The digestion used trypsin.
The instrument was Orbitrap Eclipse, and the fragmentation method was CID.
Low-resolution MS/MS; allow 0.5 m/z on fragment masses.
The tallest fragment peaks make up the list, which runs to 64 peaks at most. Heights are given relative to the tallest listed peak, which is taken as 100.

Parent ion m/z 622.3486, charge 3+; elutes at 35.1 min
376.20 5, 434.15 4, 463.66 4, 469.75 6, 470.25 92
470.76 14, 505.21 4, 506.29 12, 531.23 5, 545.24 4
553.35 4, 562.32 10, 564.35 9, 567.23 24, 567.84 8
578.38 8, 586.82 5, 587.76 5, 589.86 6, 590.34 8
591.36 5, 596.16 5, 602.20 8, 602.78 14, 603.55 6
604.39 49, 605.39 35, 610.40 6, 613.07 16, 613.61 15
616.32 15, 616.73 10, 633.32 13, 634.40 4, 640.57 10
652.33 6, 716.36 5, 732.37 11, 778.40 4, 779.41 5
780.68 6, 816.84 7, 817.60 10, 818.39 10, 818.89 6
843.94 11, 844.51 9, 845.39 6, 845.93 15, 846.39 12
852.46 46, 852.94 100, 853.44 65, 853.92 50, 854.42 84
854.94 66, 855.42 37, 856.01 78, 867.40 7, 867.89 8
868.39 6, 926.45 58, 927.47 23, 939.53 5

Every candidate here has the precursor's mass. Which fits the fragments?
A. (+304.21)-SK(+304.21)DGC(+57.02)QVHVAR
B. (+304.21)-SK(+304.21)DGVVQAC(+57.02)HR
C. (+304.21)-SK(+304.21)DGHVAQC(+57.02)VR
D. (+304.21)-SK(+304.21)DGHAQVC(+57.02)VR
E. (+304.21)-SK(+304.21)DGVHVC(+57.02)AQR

C

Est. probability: 99%
Identified fragments: 434.15 y3, 562.32 y4, 633.32 y5, 732.37 y6, 926.45 y8, 939.53 b3, 470.25 b3++, 567.23 b5++, 652.33 b7++, 716.36 b8++, 845.93 b10++, 545.24 y4-NH3, 634.40 y5 isotope, 927.47 y8 isotope